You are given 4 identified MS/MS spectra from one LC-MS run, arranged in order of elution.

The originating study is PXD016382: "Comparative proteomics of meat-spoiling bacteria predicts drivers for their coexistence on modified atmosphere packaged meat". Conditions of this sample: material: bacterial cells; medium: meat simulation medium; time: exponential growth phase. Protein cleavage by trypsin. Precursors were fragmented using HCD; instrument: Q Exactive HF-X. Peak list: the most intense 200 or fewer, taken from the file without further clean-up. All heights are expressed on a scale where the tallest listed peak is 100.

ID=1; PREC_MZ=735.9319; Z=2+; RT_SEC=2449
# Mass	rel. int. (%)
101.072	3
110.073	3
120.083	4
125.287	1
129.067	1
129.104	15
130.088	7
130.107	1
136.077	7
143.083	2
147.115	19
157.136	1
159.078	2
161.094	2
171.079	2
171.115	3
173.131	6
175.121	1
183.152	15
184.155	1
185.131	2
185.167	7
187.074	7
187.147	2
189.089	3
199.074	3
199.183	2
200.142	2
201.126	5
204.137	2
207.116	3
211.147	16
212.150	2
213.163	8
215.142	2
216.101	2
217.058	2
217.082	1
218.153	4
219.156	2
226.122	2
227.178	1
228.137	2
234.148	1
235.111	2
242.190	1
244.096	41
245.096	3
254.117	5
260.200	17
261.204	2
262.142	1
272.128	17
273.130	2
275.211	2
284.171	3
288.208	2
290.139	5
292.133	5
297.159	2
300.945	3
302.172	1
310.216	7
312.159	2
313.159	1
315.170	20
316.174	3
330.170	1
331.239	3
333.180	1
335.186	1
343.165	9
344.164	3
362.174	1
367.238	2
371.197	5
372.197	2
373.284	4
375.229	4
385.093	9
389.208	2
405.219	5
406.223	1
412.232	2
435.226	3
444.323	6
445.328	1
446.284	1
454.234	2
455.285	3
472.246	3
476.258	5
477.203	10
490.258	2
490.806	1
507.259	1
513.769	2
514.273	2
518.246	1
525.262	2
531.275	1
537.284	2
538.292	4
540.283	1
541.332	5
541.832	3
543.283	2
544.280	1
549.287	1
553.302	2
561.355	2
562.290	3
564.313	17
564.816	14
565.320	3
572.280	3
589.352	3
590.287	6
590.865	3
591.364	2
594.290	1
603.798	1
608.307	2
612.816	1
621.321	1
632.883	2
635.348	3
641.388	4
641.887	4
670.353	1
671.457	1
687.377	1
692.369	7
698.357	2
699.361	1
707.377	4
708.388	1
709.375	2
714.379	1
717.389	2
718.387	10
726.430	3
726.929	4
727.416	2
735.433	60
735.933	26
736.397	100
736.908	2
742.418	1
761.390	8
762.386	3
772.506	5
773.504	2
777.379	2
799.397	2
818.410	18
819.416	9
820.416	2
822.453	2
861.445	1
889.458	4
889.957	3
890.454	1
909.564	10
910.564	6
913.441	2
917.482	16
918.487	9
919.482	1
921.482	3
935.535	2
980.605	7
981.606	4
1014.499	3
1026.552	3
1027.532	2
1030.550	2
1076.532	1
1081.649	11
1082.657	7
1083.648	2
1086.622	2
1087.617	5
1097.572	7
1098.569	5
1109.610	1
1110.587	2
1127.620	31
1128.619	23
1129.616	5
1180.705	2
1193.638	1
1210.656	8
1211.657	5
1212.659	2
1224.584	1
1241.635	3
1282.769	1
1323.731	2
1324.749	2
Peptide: STTVTAHTNIALIK with an M+1 precursor
Estimated probability: 99%
Other candidates: none close
Modified residues: none
Calculated monoisotopic mass: 1468.8249 Da
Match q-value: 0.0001
Residues the ladder does not order: S1-T2
Labelled peaks: 110.073 (imm. H), 129.104 (y1-18), 130.088 (y1-17), 130.107 (y1-18 13C), 147.115 (y1), 161.094 (a2), 171.079 (b2-18), 189.089 (b2), 242.190 (y2-18), 260.200 (y2), 261.204 (y2 13C), 262.142 (a3), 272.128 (b3-18), 273.130 (b3-18 13C), 290.139 (b3), 371.197 (b4-18), 372.197 (b4-18 13C), 373.284 (y3), 389.208 (b4), 444.323 (y4), 445.328 (y4 13C), 446.284 (y8-18^2), 455.285 (y8^2), 472.246 (b5-18), 490.258 (b5), 490.806 (y9^2), 513.769 (b10^2), 514.273 (b10^2 13C), 540.283 (b11-18^2), 541.332 (y10^2), 541.832 (y10^2 13C), 543.283 (b6-18), 549.287 (b11^2), 590.865 (y11^2), 591.364 (y11^2 13C), 641.388 (y12^2), 641.887 (y12^2 13C), 671.457 (y6), 698.357 (b7), 699.361 (b7 13C), 726.430 (parent-18^2), 726.929 (parent-18^2 13C), 735.433 (parent^2), 735.933 (parent^2 13C), 772.506 (y7), 773.504 (y7 13C), 799.397 (b8), 909.564 (y8), 910.564 (y8 13C), 913.441 (b9), 980.605 (y9), 981.606 (y9 13C), 1081.649 (y10), 1082.657 (y10 13C), 1097.572 (b11), 1098.569 (b11 13C), 1193.638 (b12-17), 1210.656 (b12), 1211.657 (b12 13C), 1212.659 (b12 13C2), 1323.731 (b13)

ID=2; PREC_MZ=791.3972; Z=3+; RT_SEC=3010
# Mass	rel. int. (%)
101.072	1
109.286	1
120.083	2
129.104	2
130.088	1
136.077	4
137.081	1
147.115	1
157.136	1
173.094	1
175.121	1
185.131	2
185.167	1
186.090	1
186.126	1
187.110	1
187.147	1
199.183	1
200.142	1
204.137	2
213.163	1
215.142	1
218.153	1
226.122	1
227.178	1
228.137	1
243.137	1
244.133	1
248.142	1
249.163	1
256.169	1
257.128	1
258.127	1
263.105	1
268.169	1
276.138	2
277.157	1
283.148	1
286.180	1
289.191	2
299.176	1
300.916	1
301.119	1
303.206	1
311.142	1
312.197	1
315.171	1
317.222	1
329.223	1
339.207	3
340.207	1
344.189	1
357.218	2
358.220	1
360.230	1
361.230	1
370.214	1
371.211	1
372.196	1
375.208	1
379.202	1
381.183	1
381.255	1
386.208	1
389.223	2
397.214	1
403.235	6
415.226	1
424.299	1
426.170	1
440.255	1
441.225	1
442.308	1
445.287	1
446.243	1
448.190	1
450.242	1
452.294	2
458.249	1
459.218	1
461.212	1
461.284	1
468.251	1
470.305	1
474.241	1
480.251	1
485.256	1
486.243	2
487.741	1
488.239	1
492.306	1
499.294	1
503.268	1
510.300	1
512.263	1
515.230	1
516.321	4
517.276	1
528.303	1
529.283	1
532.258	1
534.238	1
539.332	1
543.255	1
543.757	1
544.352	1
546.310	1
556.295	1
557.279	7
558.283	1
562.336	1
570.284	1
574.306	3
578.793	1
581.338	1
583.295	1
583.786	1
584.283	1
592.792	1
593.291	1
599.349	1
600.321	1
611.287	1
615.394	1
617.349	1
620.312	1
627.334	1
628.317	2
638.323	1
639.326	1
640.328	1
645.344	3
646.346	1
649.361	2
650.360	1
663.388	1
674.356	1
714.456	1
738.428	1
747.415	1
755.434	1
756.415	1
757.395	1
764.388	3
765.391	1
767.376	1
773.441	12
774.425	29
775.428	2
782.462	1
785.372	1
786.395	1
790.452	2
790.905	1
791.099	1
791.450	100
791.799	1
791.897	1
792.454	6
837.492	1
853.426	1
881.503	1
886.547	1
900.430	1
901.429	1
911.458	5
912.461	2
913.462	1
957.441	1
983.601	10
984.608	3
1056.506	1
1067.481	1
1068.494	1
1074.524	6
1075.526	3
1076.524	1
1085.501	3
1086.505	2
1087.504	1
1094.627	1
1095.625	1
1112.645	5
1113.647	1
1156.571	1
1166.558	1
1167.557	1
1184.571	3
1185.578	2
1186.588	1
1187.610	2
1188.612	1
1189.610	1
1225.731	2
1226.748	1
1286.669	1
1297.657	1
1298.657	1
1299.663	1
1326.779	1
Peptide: KSYTGTFN[Deamidated]GQVIYFDSTTGVGK with an M+1 precursor
Estimated probability: 90%
Other candidates: none close
Modified residues: deamidation on N8
Calculated monoisotopic mass: 2370.1380 Da
Protein's organism: Leuconostoc gelidum
Residues the ladder does not order: K1-Y3, G5-T6, F7-N8, S16-T18
Labelled peaks: 101.072 (imm. Q), 120.083 (imm. F), 129.104 (y1-18), 130.088 (y1-17), 136.077 (imm. Y), 137.081 (imm. Y 13C), 147.115 (y1), 186.126 (y2-18), 187.110 (y2-17), 204.137 (y2), 286.180 (y3-17), 301.119 (internal-N[Deamidated]GQ), 303.206 (y3), 315.171 (internal-TGVG), 360.230 (y4), 379.202 (b3), 426.170 (internal-YFD), 448.190 (internal-FN[Deamidated]GQ), 480.251 (b4), 543.255 (b10^2), 543.757 (b10^2 13C), 583.786 (b11-18^2), 584.283 (b11-18^2 13C), 592.792 (b11^2), 593.291 (b11^2 13C), 620.312 (b6-18), 638.323 (b6), 639.326 (b6 13C), 640.328 (b6 13C2), 649.361 (y7), 650.360 (y7 13C), 764.388 (y8), 765.391 (y8 13C), 767.376 (b7-18), 900.430 (b8), 901.429 (b8 13C), 911.458 (y9), 912.461 (y9 13C), 913.462 (y9 13C2), 957.441 (b9), 1056.506 (y10-18), 1074.524 (y10), 1075.526 (y10 13C), 1076.524 (y10 13C2), 1085.501 (b10), 1086.505 (b10 13C), 1087.504 (b10 13C2), 1156.571 (a11), 1166.558 (b11-18), 1167.557 (b11-18 13C), 1184.571 (b11), 1185.578 (b11 13C), 1186.588 (b11 13C2), 1187.610 (y11), 1188.612 (y11 13C), 1189.610 (y11 13C2), 1286.669 (y12), 1297.657 (b12), 1298.657 (b12 13C), 1299.663 (b12 13C2)

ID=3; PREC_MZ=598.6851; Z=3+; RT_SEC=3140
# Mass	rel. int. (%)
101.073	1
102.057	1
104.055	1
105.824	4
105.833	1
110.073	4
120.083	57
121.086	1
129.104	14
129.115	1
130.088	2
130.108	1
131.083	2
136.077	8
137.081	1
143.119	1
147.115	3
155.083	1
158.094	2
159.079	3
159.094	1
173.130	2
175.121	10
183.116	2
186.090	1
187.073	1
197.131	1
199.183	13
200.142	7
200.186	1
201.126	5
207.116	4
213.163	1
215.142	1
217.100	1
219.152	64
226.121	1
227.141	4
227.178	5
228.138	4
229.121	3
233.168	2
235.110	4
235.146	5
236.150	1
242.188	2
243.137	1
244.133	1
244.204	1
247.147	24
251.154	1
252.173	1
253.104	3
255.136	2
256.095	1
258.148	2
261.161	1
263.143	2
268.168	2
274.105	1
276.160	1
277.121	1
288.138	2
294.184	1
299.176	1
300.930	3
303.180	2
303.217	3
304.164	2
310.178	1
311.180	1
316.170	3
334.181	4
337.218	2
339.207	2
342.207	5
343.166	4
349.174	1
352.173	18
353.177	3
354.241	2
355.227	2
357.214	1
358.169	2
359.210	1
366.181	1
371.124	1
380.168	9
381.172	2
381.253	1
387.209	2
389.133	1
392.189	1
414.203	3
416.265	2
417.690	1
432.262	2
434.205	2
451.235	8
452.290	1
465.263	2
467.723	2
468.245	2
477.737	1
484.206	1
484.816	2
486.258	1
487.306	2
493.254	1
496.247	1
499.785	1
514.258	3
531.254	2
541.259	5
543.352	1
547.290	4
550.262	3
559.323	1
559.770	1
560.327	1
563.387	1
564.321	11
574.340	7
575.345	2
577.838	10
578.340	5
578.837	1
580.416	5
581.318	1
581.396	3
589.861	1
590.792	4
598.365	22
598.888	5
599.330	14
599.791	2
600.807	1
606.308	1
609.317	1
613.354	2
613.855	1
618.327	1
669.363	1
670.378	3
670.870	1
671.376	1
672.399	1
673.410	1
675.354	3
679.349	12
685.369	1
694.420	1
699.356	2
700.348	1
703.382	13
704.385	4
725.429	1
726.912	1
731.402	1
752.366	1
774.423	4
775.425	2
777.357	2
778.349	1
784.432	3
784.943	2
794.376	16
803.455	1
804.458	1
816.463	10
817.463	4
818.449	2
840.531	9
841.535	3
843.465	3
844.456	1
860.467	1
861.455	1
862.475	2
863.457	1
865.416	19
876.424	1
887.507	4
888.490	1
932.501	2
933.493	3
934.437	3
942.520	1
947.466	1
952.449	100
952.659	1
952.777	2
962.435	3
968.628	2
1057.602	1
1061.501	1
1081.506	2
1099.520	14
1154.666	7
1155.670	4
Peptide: LLDLNAPGIIVQN[Deamidated]EKR
Estimated probability: 90%
Other candidates: none close
Modified residues: deamidation on N13
Calculated monoisotopic mass: 1793.0047 Da
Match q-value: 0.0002
Residues the ladder does not order: G8-I9
Labelled peaks: 101.073 (imm. Q), 102.057 (imm. E), 129.115 (imm. R), 158.094 (y1-17), 175.121 (y1), 199.183 (a2), 200.186 (a2 13C), 227.178 (b2), 303.217 (y2), 342.207 (b3), 432.262 (y3), 547.290 (y4), 577.838 (y10^2), 578.340 (y10^2 13C), 578.837 (y10^2 13C2), 613.354 (y11^2), 613.855 (y11^2 13C), 670.378 (y12^2), 675.354 (y5), 774.423 (y6), 775.425 (y6 13C), 784.432 (y14^2), 887.507 (y7), 1057.602 (y9), 1154.666 (y10), 1155.670 (y10 13C)

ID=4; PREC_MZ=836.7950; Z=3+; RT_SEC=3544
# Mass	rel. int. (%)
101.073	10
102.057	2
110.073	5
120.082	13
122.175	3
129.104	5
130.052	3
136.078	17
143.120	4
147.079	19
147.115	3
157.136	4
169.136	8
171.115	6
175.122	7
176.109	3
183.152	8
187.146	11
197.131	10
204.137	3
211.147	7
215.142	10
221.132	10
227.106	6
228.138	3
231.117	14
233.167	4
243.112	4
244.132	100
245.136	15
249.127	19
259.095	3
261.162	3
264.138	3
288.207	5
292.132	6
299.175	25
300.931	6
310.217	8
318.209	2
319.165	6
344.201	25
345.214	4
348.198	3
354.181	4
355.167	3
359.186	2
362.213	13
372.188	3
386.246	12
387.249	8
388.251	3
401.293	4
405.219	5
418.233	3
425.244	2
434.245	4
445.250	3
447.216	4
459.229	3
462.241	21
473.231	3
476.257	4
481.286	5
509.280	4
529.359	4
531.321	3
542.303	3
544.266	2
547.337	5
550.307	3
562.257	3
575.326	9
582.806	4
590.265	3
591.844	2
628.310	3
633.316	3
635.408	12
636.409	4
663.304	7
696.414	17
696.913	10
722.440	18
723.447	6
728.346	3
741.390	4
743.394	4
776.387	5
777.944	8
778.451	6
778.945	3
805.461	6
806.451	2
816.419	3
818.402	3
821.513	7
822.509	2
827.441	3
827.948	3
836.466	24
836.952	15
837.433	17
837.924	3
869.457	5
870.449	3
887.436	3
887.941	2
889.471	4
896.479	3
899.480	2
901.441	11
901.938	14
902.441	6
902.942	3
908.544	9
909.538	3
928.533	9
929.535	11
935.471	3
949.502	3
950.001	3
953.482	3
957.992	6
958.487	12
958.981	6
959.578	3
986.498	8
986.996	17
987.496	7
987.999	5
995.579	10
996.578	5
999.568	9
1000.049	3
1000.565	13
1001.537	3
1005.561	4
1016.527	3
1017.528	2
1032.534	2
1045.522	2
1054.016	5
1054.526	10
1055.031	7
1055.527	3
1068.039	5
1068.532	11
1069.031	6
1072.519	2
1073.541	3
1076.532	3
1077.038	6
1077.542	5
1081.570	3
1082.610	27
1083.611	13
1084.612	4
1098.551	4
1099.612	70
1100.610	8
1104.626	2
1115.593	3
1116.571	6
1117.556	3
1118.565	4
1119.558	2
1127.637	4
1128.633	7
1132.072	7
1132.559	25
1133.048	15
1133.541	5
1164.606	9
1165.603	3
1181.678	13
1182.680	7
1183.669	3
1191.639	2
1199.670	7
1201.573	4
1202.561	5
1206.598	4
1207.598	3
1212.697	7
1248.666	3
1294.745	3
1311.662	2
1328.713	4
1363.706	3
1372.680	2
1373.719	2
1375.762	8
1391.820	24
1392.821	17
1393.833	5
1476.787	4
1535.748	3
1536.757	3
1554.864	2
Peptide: FTLFTTNGAYPIVSSSVSPHLLR with an M+1 precursor
Estimated probability: 95%
Other candidates: none close
Modified residues: none
Calculated monoisotopic mass: 2506.3220 Da
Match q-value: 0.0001
Residues the ladder does not order: F1-T2, T5-A9, P11-I12, P19-H20
Labelled peaks: 110.073 (imm. H), 120.082 (imm. F), 136.078 (imm. Y), 175.122 (y1), 221.132 (a2), 231.117 (b2-18), 243.112 (internal-NGA), 249.127 (b2), 288.207 (y2), 292.132 (internal-GAY), 310.217 (internal-PIV), 318.209 (y5^2), 344.201 (b3-18), 362.213 (b3), 401.293 (y3), 445.250 (internal-AYPI), 481.286 (a4), 509.280 (b4), 635.408 (y5), 636.409 (y5 13C), 696.414 (y13^2), 696.913 (y13^2 13C), 722.440 (y6), 723.447 (y6 13C), 777.944 (y14^2), 778.451 (y14^2 13C), 821.513 (y7), 908.544 (y8), 935.471 (b9-18), 953.482 (b9), 995.579 (y9), 996.578 (y9 13C), 1000.049 (y19^2), 1045.522 (b20-17^2), 1082.610 (y10), 1083.611 (y10 13C), 1084.612 (y10 13C2), 1098.551 (b10-18), 1181.678 (y11), 1182.680 (y11 13C), 1391.820 (y13), 1392.821 (y13 13C), 1393.833 (y13 13C2)